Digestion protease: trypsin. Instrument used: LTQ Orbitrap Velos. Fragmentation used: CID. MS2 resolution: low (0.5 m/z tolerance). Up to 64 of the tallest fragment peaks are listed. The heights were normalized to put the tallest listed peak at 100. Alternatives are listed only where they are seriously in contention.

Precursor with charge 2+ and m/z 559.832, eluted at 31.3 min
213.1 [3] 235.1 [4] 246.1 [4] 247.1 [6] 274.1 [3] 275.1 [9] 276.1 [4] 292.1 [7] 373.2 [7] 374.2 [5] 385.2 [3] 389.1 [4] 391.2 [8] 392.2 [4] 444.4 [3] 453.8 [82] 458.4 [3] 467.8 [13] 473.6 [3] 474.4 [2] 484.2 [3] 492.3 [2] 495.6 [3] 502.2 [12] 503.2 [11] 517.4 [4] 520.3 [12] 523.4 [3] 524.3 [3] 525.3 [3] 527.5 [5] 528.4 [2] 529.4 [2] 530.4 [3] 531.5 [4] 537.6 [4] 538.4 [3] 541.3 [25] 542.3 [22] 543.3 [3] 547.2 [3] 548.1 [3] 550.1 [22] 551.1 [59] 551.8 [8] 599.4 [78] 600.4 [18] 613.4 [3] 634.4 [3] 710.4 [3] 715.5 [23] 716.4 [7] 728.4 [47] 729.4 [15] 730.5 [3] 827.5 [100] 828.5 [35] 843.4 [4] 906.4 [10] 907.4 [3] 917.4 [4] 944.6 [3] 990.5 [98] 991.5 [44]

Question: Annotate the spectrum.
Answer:
* 274.1 = b2-H2O
* 275.1 = b2-NH3
* 276.1 = y2
* 292.1 = b2
* 373.2 = b3-H2O
* 391.2 = b3
* 484.2 = y4-H2O
* 492.3 = a4
* 502.2 = b4-H2O or y4
* 520.3 = b4
* 551.1 = p-H2O²⁺
* 599.4 = y5
* 600.4 = y5 iso1
* 710.4 = y6-H2O
* 728.4 = y6
* 729.4 = y6 iso1
* 827.5 = y7
* 828.5 = y7 iso1
* 843.4 = b7
* 944.6 = b8
* 990.5 = y8
* 991.5 = y8 iso1

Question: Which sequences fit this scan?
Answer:
1. KYVEPLITR (prob. 99%)

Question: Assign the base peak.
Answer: The signal at m/z 827.5 is annotated y7: the last 7 residues (VEPLITR), charge 1+.

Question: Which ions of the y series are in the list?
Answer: y2, y5, y6, y7 and y8.